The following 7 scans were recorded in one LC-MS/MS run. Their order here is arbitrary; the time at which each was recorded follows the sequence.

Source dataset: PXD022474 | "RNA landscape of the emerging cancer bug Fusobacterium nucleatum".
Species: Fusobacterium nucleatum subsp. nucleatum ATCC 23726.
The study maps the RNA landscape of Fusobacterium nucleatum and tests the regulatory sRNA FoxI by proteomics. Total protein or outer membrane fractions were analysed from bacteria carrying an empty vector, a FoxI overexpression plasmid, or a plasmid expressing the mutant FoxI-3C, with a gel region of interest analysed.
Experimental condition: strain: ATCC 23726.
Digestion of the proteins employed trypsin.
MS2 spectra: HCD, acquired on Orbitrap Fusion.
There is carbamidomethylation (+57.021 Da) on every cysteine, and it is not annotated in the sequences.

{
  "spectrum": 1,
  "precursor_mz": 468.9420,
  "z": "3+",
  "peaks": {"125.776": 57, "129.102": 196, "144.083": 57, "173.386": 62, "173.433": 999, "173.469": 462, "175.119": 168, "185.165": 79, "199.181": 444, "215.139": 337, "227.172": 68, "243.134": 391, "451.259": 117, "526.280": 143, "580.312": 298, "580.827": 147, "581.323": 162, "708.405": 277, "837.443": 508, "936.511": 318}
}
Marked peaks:
175.119  y1
199.181  a2
215.139  internal IE-CO
227.172  b2
243.134  internal IE
451.259  y3
580.312  y4
580.827  y9-H2O²⁺
581.323  y9-NH3²⁺
708.405  y5
837.443  y6
936.511  y7
Sequences that fit:
#1 LIELVEKEYLR	almost certain
Elution time: 29.0 minutes

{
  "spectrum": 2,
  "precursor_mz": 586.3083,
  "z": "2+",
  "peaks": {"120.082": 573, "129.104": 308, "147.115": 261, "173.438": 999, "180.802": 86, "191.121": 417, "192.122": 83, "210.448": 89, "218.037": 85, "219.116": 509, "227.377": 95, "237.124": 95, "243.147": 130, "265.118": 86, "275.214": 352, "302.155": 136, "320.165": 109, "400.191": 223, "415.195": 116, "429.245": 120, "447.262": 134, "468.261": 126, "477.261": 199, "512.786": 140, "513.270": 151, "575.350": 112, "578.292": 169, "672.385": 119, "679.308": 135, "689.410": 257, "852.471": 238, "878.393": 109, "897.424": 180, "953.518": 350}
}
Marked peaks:
120.082  F immonium
129.104  y1-H2O
147.115  y1
191.121  a2
192.122  a2 iso1
219.116  b2
243.147  internal NK
275.214  y2
302.155  b3-H2O
320.165  b3
447.262  y4
468.261  y8-H2O²⁺
477.261  y8²⁺
512.786  y9²⁺
689.410  y6
852.471  y7
897.424  b8
953.518  y8
Sequences that fit:
#1 FATYNKGDKK	almost certain
Elution time: 14.5 minutes

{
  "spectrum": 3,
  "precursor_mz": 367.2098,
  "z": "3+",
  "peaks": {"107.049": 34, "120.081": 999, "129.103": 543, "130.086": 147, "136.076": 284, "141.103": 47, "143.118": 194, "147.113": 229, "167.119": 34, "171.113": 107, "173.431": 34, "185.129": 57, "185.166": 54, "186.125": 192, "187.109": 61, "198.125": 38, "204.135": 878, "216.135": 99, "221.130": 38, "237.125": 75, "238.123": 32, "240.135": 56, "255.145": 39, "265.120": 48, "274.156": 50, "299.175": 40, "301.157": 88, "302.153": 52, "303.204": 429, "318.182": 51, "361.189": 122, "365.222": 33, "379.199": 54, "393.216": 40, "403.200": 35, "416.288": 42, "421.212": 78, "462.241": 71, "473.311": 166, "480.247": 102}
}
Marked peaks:
120.081  F immonium
129.103  y1-H2O
130.086  y1-NH3
136.076  Y immonium
143.118  internal GL-CO
147.113  y1
171.113  internal GL
186.125  y2-H2O
187.109  y2-NH3
198.125  b2-H2O
204.135  y2
216.135  b2
237.125  internal YT-CO
265.120  internal YT
303.204  y3
318.182  internal FGL
361.189  b3-H2O
379.199  b3
393.216  internal KYT
416.288  y4
462.241  b4-H2O
473.311  y5
480.247  b4
Sequences that fit:
#1 SKYTFGLVGK	almost certain
Elution time: 25.4 minutes

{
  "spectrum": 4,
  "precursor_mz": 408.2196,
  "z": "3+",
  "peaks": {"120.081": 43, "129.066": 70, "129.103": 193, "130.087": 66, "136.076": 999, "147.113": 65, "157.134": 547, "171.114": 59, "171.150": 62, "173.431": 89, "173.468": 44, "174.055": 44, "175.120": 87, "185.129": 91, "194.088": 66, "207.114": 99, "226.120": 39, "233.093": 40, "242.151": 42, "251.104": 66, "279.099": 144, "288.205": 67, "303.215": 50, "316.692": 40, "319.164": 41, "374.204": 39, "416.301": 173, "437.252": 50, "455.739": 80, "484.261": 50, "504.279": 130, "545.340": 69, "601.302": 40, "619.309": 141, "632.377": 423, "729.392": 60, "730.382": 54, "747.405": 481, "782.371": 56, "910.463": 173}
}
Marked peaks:
129.066  internal GA
129.103  y1-H2O
130.087  y1-NH3
136.076  Y immonium
147.113  y1
157.134  a2
171.114  internal LG
185.129  b2
242.151  b3
251.104  internal YD-CO
279.099  internal YD
303.215  y2
316.692  y5²⁺
374.204  y6²⁺
416.301  y3
455.739  y7²⁺
545.340  y4
632.377  y5
729.392  y6-H2O
730.382  y6-NH3
747.405  y6
910.463  y7
Sequences that fit:
#1 ALGAYDSEIRK	almost certain
Elution time: 21.3 minutes

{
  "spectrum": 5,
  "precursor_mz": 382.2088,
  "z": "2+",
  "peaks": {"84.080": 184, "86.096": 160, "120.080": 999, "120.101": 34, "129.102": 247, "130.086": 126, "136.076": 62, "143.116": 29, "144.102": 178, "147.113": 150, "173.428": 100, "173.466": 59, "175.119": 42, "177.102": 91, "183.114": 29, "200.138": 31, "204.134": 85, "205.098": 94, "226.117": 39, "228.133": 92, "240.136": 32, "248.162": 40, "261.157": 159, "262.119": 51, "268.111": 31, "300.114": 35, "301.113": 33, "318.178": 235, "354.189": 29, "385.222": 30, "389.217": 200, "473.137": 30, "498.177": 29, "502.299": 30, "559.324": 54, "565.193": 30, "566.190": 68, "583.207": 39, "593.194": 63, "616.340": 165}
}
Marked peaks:
84.080  K-NH3 immonium
86.096  L/I immonium
120.080  F immonium
129.102  y1-H2O
130.086  y1-NH3
147.113  y1
177.102  a2
205.098  b2
261.157  y2
318.178  b3
389.217  b4
559.324  y5
Sequences that fit:
#1 GFLANNK	highly likely
Elution time: 21.5 minutes

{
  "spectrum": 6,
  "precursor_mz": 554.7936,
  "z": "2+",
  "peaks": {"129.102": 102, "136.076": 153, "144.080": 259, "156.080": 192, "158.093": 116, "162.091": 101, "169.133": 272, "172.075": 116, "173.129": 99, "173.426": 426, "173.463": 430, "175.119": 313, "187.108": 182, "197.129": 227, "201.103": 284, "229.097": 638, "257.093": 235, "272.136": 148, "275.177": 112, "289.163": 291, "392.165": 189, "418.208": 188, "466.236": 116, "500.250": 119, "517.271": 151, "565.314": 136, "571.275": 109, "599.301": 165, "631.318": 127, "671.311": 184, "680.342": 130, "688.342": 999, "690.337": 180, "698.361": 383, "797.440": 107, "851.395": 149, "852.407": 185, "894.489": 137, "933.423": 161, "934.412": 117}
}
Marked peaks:
136.076  Y immonium
158.093  y1-NH3
175.119  y1
187.108  a2
272.136  y2-NH3
289.163  y2
599.301  y4
698.361  y5
797.440  y6
894.489  y7
Sequences that fit:
#1 DVPVVFYNR	almost certain
Elution time: 29.6 minutes

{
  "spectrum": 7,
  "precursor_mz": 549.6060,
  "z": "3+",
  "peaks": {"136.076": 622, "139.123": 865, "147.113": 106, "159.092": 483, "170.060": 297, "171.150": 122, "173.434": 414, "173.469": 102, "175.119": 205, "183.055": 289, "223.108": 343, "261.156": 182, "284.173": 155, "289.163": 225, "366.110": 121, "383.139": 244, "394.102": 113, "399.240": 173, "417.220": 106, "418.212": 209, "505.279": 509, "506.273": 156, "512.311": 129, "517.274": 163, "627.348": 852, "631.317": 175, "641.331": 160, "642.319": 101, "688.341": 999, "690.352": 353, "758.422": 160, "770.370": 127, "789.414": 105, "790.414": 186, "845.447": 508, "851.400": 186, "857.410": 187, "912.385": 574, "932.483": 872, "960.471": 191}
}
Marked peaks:
136.076  Y immonium
147.113  y1
284.173  y2
399.240  b3
512.311  b4
627.348  b5
641.331  y5
770.370  y6
790.414  b6
857.410  y7
Sequences that fit:
#1 RIELDYSEDEIHK	almost certain
Elution time: 23.6 minutes